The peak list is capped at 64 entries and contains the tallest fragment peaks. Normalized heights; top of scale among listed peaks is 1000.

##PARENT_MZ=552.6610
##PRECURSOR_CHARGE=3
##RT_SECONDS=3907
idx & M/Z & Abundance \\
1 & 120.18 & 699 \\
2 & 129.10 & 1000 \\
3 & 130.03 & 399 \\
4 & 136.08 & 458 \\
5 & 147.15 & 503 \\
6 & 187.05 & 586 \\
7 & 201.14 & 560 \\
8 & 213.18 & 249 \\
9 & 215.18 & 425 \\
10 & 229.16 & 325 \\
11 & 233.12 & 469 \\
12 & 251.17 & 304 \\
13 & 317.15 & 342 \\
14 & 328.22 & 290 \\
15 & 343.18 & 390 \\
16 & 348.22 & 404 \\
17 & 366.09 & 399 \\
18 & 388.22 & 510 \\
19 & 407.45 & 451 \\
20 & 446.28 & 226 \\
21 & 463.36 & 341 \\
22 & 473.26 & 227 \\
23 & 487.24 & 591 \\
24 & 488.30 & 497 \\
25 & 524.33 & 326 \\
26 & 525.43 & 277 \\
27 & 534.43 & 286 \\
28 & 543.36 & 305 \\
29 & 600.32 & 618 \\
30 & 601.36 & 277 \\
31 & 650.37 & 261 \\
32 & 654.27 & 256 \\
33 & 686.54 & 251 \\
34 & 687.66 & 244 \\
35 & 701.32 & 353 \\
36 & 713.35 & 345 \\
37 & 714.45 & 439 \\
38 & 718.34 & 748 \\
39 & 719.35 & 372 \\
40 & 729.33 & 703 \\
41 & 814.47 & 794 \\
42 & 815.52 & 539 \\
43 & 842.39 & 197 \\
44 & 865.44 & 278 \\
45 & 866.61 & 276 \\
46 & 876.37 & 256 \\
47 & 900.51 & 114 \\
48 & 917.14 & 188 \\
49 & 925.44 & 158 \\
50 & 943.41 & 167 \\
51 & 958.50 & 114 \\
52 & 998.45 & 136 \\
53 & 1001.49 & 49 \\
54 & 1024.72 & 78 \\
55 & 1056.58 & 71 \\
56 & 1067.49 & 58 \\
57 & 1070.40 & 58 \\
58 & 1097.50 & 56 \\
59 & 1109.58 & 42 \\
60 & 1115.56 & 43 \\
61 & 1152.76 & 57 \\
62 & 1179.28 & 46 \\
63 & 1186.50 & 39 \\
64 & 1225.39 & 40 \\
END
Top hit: VEERNTITLLVAGLK, probability 0.99
PTMs: none
Molecular formula: C73H130N20O23
Calculated mass: 1654.9618 Da
Error: -0.4 ppm
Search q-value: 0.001
Measured neutral mass: 1654.961 Da
Stretches of unproven order: V1-E2, R4-T6, G13-L14
Explained peaks: 147.15 [y1] | 317.15 [y3] | 388.22 [y4] | 487.24 [y5] | 600.32 [y6] | 713.35 [y7] | 814.47 [y8] | 650.37 [y12++] | 714.45 [y13++] | 229.16 [b2] | 729.33 [b6] | 842.39 [b7] | 943.41 [b8] | 1056.58 [b9] | 129.10 [y1-H2O] | 925.44 [b8-H2O] | 463.36 [b8-H2O++] | 201.14 [a2] | 601.36 [y6 isotope] | 815.52 [y8 isotope]

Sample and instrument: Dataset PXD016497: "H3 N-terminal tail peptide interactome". In terms of species, the sample is from Xenopus laevis. Experimental condition: material: egg extract; extract: biotinylated H3.3 N-terminal tail peptide pull-down, streptavidin beads. The protease used was trypsin. Instrument used: Orbitrap Fusion. Fragmentation used: HCD. Low-resolution MS/MS; allow 0.5 m/z on fragment masses.